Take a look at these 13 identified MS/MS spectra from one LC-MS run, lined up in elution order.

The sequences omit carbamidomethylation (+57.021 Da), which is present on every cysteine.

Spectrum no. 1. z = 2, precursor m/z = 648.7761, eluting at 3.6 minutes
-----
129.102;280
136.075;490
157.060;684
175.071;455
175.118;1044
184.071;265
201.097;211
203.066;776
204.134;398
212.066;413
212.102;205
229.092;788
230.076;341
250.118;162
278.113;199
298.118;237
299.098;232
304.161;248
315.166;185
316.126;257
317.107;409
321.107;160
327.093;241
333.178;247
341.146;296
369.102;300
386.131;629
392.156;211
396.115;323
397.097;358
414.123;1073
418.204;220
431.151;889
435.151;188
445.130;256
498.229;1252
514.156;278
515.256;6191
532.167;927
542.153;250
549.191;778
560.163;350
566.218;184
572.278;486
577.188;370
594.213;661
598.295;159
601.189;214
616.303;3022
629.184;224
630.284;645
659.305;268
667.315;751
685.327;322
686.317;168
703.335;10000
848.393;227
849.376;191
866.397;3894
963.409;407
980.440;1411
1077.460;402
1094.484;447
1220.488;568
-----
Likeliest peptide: SDNNYSTPNER - secure
Matched intensity: 77%
Fragment matches: imm. Y at 136.075 | a_2+ at 175.071 | y_1+ at 175.118 | internal NN-CO at 201.097 | b_2+ at 203.066 | internal PN at 212.102 | internal NN at 229.092 | internal DN at 230.076 | internal NY-CO at 250.118 | internal NY at 278.113 | b_3-H2O+ at 299.098 | y_2+ at 304.161 | b_3+ at 317.107 | internal PNE at 341.146 | internal NNY at 392.156 | b_4-NH3+ at 414.123 | y_3+ at 418.204 | b_4+ at 431.151 | y_4-NH3+ at 498.229 | y_4+ at 515.256 | a_5+ at 566.218 | b_5-NH3+ at 577.188 | b_5+ at 594.213 | y_5-H2O+ at 598.295 | y_5+ at 616.303 | y_6-H2O+ at 685.327 | y_6+ at 703.335 | y_7-H2O+ at 848.393 | y_7-NH3+ at 849.376 | y_7+ at 866.397 | y_8-NH3+ at 963.409 | y_8+ at 980.440 | y_9-NH3+ at 1077.460 | y_9+ at 1094.484

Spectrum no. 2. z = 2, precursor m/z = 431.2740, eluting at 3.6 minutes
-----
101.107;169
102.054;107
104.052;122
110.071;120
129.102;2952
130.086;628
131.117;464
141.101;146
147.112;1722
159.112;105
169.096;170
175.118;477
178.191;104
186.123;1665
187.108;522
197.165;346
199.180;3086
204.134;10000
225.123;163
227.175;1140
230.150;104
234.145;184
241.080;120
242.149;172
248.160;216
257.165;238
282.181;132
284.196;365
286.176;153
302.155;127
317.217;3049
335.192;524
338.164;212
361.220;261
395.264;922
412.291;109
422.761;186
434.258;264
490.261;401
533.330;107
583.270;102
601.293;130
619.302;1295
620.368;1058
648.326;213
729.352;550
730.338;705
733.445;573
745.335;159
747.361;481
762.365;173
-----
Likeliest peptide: KISVVSTK - probable
Matched intensity: 20%
Fragment matches: a_1+ at 101.107 | y_1-H2O+ at 129.102 | y_1-NH3+ at 130.086 | y_1+ at 147.112 | y_2-H2O+ at 230.150 | y_2+ at 248.160 | y_3+ at 335.192 | precursor-NH3++ at 422.761 | y_4+ at 434.258 | y_5+ at 533.330 | y_7+ at 733.445

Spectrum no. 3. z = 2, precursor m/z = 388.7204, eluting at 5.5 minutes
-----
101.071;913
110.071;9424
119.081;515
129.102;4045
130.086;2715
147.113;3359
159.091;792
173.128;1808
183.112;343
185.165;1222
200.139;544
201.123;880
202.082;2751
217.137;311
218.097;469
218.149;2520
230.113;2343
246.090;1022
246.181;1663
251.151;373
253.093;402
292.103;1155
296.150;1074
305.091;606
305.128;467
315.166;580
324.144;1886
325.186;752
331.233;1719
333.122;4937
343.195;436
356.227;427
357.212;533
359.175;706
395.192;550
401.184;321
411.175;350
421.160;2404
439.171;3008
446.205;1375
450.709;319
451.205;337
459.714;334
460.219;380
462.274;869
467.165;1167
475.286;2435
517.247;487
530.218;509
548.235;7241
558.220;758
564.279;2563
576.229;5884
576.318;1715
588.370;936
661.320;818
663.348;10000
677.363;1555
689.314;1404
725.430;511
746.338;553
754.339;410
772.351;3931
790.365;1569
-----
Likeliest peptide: ISNMIAK - secure
Matched intensity: 35%
Fragment matches: y_1-H2O+ at 129.102 | y_1-NH3+ at 130.086 | y_1+ at 147.113 | a_2+ at 173.128 | b_2-H2O+ at 183.112 | y_2-H2O+ at 200.139 | b_2+ at 201.123 | y_2+ at 218.149 | b_3+ at 315.166 | y_3+ at 331.233 | internal SNM at 333.122 | internal NMI at 359.175 | b_4+ at 446.205 | y_4+ at 462.274 | y_5+ at 576.318 | y_6+ at 663.348

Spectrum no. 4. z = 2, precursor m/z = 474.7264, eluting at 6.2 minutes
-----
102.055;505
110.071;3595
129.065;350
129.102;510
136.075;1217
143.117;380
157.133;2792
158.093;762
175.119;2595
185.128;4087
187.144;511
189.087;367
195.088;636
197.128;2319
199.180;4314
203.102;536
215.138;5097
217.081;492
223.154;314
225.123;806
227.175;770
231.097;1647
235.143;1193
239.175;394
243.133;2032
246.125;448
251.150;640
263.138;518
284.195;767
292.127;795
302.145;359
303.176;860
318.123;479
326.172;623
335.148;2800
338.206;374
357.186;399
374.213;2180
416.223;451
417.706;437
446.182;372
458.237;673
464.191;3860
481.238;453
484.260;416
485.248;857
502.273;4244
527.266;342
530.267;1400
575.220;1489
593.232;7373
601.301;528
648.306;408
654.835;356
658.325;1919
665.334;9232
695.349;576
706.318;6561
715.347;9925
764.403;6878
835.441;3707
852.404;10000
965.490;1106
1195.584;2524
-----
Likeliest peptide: ELLEECR - secure
Matched intensity: 28%
Fragment matches: a_1+ at 102.055 | y_1-NH3+ at 158.093 | y_1+ at 175.119 | a_2+ at 215.138 | b_2-H2O+ at 225.123 | b_2+ at 243.133 | y_2-NH3+ at 318.123 | y_2+ at 335.148 | b_3-H2O+ at 338.206 | y_3-H2O+ at 446.182 | y_3+ at 464.191 | y_4-H2O+ at 575.220 | y_4+ at 593.232 | y_5+ at 706.318
Likely interfering peptide: LLTEIHGGAGGPSGR, charge 3, m/z 474.59; its peaks: b_2+ at 227.175 | y_4+ at 416.223 | y_6+ at 530.267 | y_7+ at 601.301 | y_8+ at 658.325 | y_9+ at 715.347 | y_10+ at 852.404 | y_11+ at 965.490 | y_13+ at 1195.584

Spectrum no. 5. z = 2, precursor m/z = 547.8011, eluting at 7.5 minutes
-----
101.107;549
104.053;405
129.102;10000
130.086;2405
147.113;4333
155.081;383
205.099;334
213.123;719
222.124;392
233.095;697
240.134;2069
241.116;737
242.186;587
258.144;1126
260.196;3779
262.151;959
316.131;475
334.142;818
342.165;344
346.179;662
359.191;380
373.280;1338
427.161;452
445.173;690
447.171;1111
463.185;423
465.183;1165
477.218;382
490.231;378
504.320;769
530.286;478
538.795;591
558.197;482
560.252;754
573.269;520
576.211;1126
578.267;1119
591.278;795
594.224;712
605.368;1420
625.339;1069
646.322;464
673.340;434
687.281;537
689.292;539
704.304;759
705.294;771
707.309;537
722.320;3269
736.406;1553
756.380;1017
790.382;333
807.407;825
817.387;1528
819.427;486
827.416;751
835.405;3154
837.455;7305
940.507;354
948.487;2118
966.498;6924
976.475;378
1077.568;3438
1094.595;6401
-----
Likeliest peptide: KETMTMILK - secure
Matched intensity: 79%
Fragment matches: a_1+ at 101.107 | imm. M at 104.053 | y_1-H2O+ at 129.102 | y_1-NH3+ at 130.086 | y_1+ at 147.113 | internal TM-CO at 205.099 | internal TM at 233.095 | b_2-H2O+ at 240.134 | b_2-NH3+ at 241.116 | y_2-H2O+ at 242.186 | b_2+ at 258.144 | y_2+ at 260.196 | internal TMT-H2O at 316.131 | internal TMT at 334.142 | b_3-NH3+ at 342.165 | internal TMI at 346.179 | b_3+ at 359.191 | y_3+ at 373.280 | internal ETMT at 463.185 | internal TMTM at 465.183 | internal MTMI at 477.218 | b_4+ at 490.231 | y_4+ at 504.320 | precursor-H2O++ at 538.795 | b_5-H2O+ at 573.269 | b_5+ at 591.278 | y_5+ at 605.368 | b_6-H2O+ at 704.304 | b_6-NH3+ at 705.294 | b_6+ at 722.320 | y_6+ at 736.406 | a_7+ at 807.407 | b_7-H2O+ at 817.387 | b_7+ at 835.405 | y_7+ at 837.455 | b_8+ at 948.487 | y_8+ at 966.498 | precursor+ at 1094.595

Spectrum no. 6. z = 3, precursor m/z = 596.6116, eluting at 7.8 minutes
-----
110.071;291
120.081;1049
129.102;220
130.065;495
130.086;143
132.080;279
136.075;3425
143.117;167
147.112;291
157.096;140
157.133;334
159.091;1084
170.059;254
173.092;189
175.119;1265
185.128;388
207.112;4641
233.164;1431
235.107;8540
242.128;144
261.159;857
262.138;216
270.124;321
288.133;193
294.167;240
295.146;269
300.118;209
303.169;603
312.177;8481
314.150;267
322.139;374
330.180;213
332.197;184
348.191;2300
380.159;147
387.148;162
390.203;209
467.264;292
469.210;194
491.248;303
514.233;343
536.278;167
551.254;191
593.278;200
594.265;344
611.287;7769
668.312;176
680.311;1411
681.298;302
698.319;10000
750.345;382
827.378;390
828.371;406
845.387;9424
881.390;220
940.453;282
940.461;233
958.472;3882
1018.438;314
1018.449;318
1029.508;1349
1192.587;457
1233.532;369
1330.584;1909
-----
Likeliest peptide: WTAVPSQHMCVAASDK - probable
Matched intensity: 8%
Fragment matches: imm. H at 110.071 | y_1-H2O+ at 129.102 | y_1-NH3+ at 130.086 | y_1+ at 147.112 | imm. W at 159.091 | y_2+ at 262.138 | b_2-H2O+ at 270.124 | b_2+ at 288.133 | y_5+ at 491.248 | y_7+ at 750.345 | y_8+ at 881.390 | y_9+ at 1018.449 | y_11+ at 1233.532 | y_12+ at 1330.584
Likely interfering peptide: YALFSPSDHR, charge 2, m/z 596.79; its peaks: y_1+ at 175.119 | b_2+ at 235.107 | y_2+ at 312.177 | b_3+ at 348.191 | y_4+ at 514.233 | y_5+ at 611.287 | y_6+ at 698.319 | y_7+ at 845.387 | y_8+ at 958.472 | y_9+ at 1029.508

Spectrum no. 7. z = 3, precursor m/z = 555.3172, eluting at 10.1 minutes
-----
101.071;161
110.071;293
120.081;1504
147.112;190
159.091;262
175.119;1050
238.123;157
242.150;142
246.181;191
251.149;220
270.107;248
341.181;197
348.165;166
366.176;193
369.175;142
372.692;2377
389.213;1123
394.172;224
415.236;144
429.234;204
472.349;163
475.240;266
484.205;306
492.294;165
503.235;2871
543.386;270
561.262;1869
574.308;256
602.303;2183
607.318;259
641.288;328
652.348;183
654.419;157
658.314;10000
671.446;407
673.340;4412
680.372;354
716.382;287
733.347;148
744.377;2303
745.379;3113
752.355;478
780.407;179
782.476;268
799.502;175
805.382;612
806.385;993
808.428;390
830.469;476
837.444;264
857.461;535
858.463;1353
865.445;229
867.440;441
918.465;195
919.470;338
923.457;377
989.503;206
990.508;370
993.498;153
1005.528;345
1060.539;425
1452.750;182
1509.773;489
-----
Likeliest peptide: DKHIEELQQALIVK - probable
Matched intensity: 7%
Fragment matches: imm. Q at 101.071 | imm. H at 110.071 | y_1+ at 147.112 | y_2+ at 246.181 | y_4+ at 472.349 | y_5+ at 543.386 | y_6-NH3+ at 654.419 | y_6+ at 671.446 | b_6+ at 752.355 | y_7-NH3+ at 782.476 | y_7+ at 799.502 | a_7+ at 837.444 | b_7+ at 865.445 | b_8+ at 993.498

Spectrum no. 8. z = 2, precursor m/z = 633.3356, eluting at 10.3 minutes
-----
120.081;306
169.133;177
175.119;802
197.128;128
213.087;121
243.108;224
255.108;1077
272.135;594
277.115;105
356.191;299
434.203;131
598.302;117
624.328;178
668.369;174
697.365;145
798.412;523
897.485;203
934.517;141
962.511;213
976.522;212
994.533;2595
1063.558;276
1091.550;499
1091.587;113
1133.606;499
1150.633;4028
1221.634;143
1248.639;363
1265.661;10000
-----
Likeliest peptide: DRPVTVFFER - secure
Matched intensity: 95%
Fragment matches: imm. F at 120.081 | internal PV-CO at 169.133 | y_1+ at 175.119 | internal PV at 197.128 | b_2-NH3+ at 255.108 | b_2+ at 272.135 | internal FE at 277.115 | y_3-NH3+ at 434.203 | y_4+ at 598.302 | precursor-H2O++ at 624.328 | b_6+ at 668.369 | y_5+ at 697.365 | y_6+ at 798.412 | y_7+ at 897.485 | a_8+ at 934.517 | b_8+ at 962.511 | y_8-H2O+ at 976.522 | y_8+ at 994.533 | a_9+ at 1063.558 | b_9+ at 1091.550 | y_9-NH3+ at 1133.606 | y_9+ at 1150.633 | precursor+ at 1265.661

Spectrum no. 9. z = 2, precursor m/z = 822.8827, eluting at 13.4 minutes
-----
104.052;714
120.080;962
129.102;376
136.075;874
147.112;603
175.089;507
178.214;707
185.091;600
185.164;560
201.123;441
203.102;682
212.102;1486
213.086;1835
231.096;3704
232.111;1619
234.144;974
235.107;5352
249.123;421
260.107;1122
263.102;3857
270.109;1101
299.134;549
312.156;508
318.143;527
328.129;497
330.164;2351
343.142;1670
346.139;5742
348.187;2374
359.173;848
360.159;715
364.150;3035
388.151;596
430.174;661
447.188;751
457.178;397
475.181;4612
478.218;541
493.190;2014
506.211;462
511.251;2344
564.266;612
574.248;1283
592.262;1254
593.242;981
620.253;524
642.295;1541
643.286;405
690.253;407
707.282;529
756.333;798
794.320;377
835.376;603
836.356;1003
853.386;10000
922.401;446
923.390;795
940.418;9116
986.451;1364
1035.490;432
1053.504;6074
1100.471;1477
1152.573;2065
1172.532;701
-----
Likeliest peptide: DFTEVLSPNMYNSK - secure
Matched intensity: 85%
Fragment matches: imm. M at 104.052 | imm. F at 120.080 | y_1-H2O+ at 129.102 | imm. Y at 136.075 | y_1+ at 147.112 | internal SP at 185.091 | internal LS at 201.123 | internal TE-CO at 203.102 | internal PN at 212.102 | internal TE-H2O at 213.086 | internal TE at 231.096 | y_2+ at 234.144 | a_2+ at 235.107 | internal FT at 249.123 | b_2+ at 263.102 | internal SPN at 299.134 | internal TEV-H2O at 312.156 | internal TEV at 330.164 | internal PNM at 343.142 | b_3-H2O+ at 346.139 | y_3+ at 348.187 | b_3+ at 364.150 | internal SPNM at 430.174 | b_4-H2O+ at 475.181 | b_4+ at 493.190 | y_4+ at 511.251 | a_5+ at 564.266 | b_5-H2O+ at 574.248 | b_5+ at 592.262 | internal PNMYN at 620.253 | y_5+ at 642.295 | internal PNMYNS at 707.282 | y_6+ at 756.333 | y_7-H2O+ at 835.376 | y_7-NH3+ at 836.356 | y_7+ at 853.386 | y_8-H2O+ at 922.401 | y_8-NH3+ at 923.390 | y_8+ at 940.418 | b_9-NH3+ at 986.451 | y_9-H2O+ at 1035.490 | y_9+ at 1053.504 | y_10+ at 1152.573

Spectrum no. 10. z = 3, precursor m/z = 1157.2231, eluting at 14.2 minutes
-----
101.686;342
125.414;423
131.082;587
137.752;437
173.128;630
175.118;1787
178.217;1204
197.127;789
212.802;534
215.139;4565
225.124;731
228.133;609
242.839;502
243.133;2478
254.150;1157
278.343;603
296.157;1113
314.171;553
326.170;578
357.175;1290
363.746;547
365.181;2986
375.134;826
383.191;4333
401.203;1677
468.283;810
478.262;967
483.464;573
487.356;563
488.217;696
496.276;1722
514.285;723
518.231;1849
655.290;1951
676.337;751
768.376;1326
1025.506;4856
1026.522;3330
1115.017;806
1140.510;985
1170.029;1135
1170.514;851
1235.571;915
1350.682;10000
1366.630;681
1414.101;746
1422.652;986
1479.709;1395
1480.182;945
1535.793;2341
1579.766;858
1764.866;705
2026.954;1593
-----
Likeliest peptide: EIASILNEMIQSDNSSSDGKPLDSGLLHNNDR - probable
Matched intensity: 62%
Fragment matches: y_1+ at 175.118 | a_2+ at 215.139 | b_2-H2O+ at 225.124 | internal LN at 228.133 | b_2+ at 243.133 | b_3-H2O+ at 296.157 | b_3+ at 314.171 | internal PLD at 326.170 | internal LNE at 357.175 | internal NEM at 375.134 | b_4-H2O+ at 383.191 | b_4+ at 401.203 | internal LNEM at 488.217 | b_5-H2O+ at 496.276 | b_5+ at 514.285 | y_4+ at 518.231 | y_5+ at 655.290 | y_6+ at 768.376 | y_9+ at 1025.506 | y_22-NH3++ at 1170.029 | y_12+ at 1350.682 | y_14+ at 1535.793

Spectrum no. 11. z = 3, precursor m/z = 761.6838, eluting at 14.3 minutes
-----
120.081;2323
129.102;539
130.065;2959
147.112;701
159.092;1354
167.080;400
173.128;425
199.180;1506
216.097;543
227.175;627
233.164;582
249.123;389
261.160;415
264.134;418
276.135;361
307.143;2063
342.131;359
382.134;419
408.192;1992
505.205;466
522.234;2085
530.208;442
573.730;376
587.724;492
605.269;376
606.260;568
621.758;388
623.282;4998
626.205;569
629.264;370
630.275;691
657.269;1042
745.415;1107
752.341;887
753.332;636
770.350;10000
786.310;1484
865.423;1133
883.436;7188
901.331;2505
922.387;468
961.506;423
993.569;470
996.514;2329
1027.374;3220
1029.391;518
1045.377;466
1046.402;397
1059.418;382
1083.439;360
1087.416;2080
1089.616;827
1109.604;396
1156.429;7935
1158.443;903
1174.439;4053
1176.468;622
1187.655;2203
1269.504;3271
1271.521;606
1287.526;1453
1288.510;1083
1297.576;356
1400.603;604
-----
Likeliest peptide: FQDEHEDWSIIIFTNTCK - secure
Matched intensity: 77%
Fragment matches: imm. F at 120.081 | y_1-H2O+ at 129.102 | y_1+ at 147.112 | imm. W at 159.092 | internal II-CO at 199.180 | internal TN at 216.097 | internal II at 227.175 | internal IF-CO at 233.164 | internal FT at 249.123 | internal IF at 261.160 | b_2+ at 276.135 | y_2+ at 307.143 | internal DEH at 382.134 | y_3+ at 408.192 | y_4-NH3+ at 505.205 | y_4+ at 522.234 | b_9++ at 587.724 | y_5-H2O+ at 605.269 | y_5-NH3+ at 606.260 | y_5+ at 623.282 | a_5+ at 629.264 | b_5+ at 657.269 | y_6-H2O+ at 752.341 | y_6-NH3+ at 753.332 | y_6+ at 770.350 | b_6+ at 786.310 | y_7-H2O+ at 865.423 | y_7+ at 883.436 | b_7+ at 901.331 | y_8+ at 996.514 | a_8+ at 1059.418 | b_8+ at 1087.416 | y_9+ at 1109.604 | b_9-H2O+ at 1156.429 | b_9+ at 1174.439 | b_10-H2O+ at 1269.504 | b_10+ at 1287.526 | b_11+ at 1400.603

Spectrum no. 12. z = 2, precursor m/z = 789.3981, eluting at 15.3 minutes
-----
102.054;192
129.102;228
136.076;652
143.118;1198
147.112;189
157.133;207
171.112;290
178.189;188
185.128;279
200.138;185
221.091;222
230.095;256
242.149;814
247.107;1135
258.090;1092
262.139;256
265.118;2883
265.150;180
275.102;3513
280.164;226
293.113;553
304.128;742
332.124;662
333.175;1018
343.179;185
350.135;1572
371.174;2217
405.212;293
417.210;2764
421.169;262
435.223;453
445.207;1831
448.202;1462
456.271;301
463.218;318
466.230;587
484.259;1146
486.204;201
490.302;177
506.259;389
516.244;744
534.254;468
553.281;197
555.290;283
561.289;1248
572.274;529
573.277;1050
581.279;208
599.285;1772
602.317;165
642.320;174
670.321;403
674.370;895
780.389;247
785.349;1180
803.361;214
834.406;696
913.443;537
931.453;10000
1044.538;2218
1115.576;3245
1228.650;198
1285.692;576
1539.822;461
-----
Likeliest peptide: EYGIALPCLLDADK - secure
Matched intensity: 81%
Fragment matches: a_1+ at 102.054 | y_1-H2O+ at 129.102 | imm. Y at 136.076 | internal GI-CO at 143.118 | y_1+ at 147.112 | internal IA-CO at 157.133 | internal GI at 171.112 | internal IA at 185.128 | internal YG at 221.091 | internal PC-CO at 230.095 | internal GIA at 242.149 | internal PC at 258.090 | y_2+ at 262.139 | a_2+ at 265.118 | b_2-H2O+ at 275.102 | b_2+ at 293.113 | b_3-H2O+ at 332.124 | y_3+ at 333.175 | b_3+ at 350.135 | internal LPC at 371.174 | internal YGIA at 405.212 | a_4+ at 435.223 | b_4-H2O+ at 445.207 | y_4+ at 448.202 | b_4+ at 463.218 | y_8++ at 466.230 | internal LPCL at 484.259 | a_5+ at 506.259 | b_5-H2O+ at 516.244 | b_5+ at 534.254 | y_5+ at 561.289 | internal PCLLD at 599.285 | internal PCLLDA at 670.321 | y_6+ at 674.370 | precursor-H2O++ at 780.389 | y_7+ at 834.406 | y_8-H2O+ at 913.443 | y_8+ at 931.453 | y_9+ at 1044.538 | y_10+ at 1115.576 | y_11+ at 1228.650 | y_12+ at 1285.692

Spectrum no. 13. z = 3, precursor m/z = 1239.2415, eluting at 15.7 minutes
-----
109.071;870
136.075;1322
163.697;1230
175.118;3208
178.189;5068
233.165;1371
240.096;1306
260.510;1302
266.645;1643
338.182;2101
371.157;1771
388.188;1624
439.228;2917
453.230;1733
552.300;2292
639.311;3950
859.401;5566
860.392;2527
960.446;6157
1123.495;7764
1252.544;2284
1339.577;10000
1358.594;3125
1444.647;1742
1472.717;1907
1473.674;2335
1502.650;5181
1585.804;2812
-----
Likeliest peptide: LFTEVLDHNECLIITGTEQYSEYTGYAETYR - probable
Matched intensity: 65%
Fragment matches: imm. Y at 136.075 | y_1+ at 175.118 | a_2+ at 233.165 | y_2+ at 338.182 | y_3+ at 439.228 | y_5+ at 639.311 | y_7+ at 859.401 | y_8+ at 960.446 | y_9+ at 1123.495 | y_10+ at 1252.544 | y_11+ at 1339.577 | b_11+ at 1358.594 | y_12+ at 1502.650

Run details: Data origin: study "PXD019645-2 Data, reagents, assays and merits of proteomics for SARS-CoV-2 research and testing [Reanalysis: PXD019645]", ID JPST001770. Peptides were produced with trypsin as the protease. MS/MS acquired on Orbitrap Fusion Lumos.